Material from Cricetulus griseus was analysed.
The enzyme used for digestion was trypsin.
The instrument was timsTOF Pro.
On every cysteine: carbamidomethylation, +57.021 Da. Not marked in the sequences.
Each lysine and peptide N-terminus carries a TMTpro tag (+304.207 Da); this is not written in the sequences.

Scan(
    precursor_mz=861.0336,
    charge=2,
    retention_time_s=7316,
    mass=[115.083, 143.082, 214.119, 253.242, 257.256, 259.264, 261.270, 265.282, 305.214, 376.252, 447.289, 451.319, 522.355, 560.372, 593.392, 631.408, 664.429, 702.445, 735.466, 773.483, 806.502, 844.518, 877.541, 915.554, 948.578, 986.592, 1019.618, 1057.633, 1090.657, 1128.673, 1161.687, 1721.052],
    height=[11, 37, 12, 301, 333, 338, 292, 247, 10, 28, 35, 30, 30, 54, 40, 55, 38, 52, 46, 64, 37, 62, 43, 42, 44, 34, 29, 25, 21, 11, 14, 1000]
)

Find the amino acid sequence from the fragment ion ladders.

Taking the precursor at m/z 861.0336 with its charge of 2+, we get a neutral mass of 1720.053 Da.

Reading the y ions from the C-terminus, with water plus a proton (19.018) as the start:
y1 451.319: +432.301 = K(+304.21)
y2 522.355: +71.036 = A
y3 593.392: +71.037 = A
y4 664.429: +71.037 = A
y5 735.466: +71.037 = A
y6 806.502: +71.036 = A
y7 877.541: +71.039 = A
y8 948.578: +71.037 = A
y9 1019.618: +71.040 = A
y10 1090.657: +71.039 = A
y11 1161.687: +71.030 = A
From the end of the y ladder to the whole peptide (MH+): 559.37 = a gap that may be R + V, after taking off the terminal +304.21 (this step gives no order)

b ladder, starting at 1.007 for a proton, read from the N-terminus:
b1 376.252: +375.245 = A with the terminal +304.21
b2 447.289: +71.037 = A
b3 560.372: +113.083 = L/I
b4 631.408: +71.036 = A
b5 702.445: +71.037 = A
b6 773.483: +71.038 = A
b7 844.518: +71.035 = A
b8 915.554: +71.036 = A
b9 986.592: +71.038 = A
b10 1057.633: +71.041 = A
b11 1128.673: +71.040 = A
From the last b ion to the whole peptide (MH+, less water): 574.38 = residues left unassigned

With a calculated mass of 1720.049 Da, AAIAAAAAAAAAAK is the matched peptide. The steps do not tell L from I, so the letters chosen there are not shown by the ladders.

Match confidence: 0.99
Ion assignments: 214.119 (internal-AAA), 305.214 (intact tag), 376.252 (b1), 447.289 (b2), 451.319 (y1), 522.355 (y2), 560.372 (b3), 593.392 (y3), 631.408 (b4), 664.429 (y4), 702.445 (b5), 735.466 (y5), 773.483 (b6), 806.502 (y6), 844.518 (b7), 877.541 (y7), 915.554 (b8), 948.578 (y8), 986.592 (b9), 1019.618 (y9), 1057.633 (b10), 1090.657 (y10), 1128.673 (b11), 1161.687 (y11), 1721.052 (precursor)